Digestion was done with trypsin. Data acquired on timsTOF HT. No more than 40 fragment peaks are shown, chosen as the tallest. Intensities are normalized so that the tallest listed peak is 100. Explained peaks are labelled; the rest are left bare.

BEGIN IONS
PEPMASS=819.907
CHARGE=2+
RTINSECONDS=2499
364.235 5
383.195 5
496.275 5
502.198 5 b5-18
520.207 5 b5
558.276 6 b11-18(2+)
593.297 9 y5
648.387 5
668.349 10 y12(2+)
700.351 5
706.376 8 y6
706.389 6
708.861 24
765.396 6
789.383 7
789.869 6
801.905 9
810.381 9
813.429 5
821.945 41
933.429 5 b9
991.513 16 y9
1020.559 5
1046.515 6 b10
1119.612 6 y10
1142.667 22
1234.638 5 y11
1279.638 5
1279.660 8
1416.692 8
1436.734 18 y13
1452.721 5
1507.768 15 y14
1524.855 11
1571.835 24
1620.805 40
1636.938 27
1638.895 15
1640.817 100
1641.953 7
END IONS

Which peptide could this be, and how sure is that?
1) MATTDKGLDISLMDK (0.99)

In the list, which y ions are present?
y5, y6, y9, y10, y11, y12, y13 and y14.

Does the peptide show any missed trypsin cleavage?
The missed-cleavage count is 1, with no cut after K6.

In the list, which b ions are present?
b5, b9 and b10.